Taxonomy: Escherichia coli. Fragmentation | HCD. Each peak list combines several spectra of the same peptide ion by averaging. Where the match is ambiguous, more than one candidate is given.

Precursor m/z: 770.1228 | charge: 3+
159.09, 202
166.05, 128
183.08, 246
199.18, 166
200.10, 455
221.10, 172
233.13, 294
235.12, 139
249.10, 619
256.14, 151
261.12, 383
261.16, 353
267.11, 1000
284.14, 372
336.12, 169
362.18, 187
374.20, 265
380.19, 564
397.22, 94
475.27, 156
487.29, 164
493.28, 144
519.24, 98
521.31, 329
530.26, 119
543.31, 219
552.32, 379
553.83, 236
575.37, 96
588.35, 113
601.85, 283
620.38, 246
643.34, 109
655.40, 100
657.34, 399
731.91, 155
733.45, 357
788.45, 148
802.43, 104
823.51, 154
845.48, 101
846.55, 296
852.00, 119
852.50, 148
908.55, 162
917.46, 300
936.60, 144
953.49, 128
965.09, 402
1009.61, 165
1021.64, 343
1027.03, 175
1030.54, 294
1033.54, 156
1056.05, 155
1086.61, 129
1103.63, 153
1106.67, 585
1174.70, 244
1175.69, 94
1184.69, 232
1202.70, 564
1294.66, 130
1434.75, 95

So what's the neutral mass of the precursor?
It comes to 2307.347 Da, via (m/z − 1.00728) × 3.

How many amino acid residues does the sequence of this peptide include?
Length: 20 residues.

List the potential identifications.
1) EHILLGRQVGVPYIIVFLNK (prob. 0.99)

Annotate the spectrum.
233.13 internal PY-CO; 249.10 b2-H2O; 261.12 internal PY; 261.16 y2; 267.11 b2; 362.18 b3-H2O; 374.20 internal PYI; 380.19 b3; 475.27 b4-H2O; 487.29 internal PYII; 493.28 b4; 521.31 y4; 543.31 b10-H2O 2+; 552.32 b10 2+; 553.83 y9 2+; 588.35 b5-H2O; 601.85 b11 2+; 620.38 y5; 731.91 b13 2+; 733.45 y6; 788.45 b14 2+; 846.55 y7; 852.00 y15 2+; 852.50 y15 2+ iso1; 908.55 y16 2+; 965.09 y17 2+; 1009.61 y8; 1021.64 y18 2+; 1086.61 b10-NH3; 1103.63 b10; 1106.67 y9; 1174.70 a11; 1175.69 a11 iso1; 1184.69 b11-H2O; 1202.70 b11

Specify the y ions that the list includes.
y2, y4, y5, y6, y7, y8, y9, y15, y16, y17 and y18.